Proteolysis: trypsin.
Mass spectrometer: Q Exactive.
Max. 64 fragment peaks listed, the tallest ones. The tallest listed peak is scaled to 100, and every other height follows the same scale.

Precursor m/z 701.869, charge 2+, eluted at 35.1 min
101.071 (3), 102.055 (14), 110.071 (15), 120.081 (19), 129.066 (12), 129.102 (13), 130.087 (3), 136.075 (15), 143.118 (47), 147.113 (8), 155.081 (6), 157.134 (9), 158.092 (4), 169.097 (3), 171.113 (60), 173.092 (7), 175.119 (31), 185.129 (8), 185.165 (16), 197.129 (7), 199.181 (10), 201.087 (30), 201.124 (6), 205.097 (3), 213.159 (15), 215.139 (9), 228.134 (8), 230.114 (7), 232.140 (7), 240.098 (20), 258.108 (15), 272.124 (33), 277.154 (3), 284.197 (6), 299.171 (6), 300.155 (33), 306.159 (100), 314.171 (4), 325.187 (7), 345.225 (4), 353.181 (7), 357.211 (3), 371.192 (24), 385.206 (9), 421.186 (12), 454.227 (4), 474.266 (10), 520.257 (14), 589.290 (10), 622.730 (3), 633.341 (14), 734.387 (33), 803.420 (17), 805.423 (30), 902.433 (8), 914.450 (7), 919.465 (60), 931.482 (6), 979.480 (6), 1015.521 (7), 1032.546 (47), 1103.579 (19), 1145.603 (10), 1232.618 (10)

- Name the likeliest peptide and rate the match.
  VAEALNATLVDMR
Probability correct: 0.99

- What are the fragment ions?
  175.119  y1
306.159  y2
421.186  y3
520.257  y4
633.341  y5
734.387  y6
805.423  y7
919.465  y8
1032.546  y9
1103.579  y10
1232.618  y11
171.113  b2
300.155  b3
371.192  b4
158.092  y1-NH3
902.433  y8-NH3
1015.521  y9-NH3
353.181  b4-H2O
143.118  a2
155.081  int AT-H2O
157.134  int AL-CO
173.092  int AT
185.129  int AL
185.165  int LV-CO
197.129  int TL-H2O
201.087  int AE
213.159  int LV
215.139  int TL
228.134  int LN
272.124  int AEA
299.171  int ALN
314.171  int EAL
385.206  int AEAL
102.055  imm(E)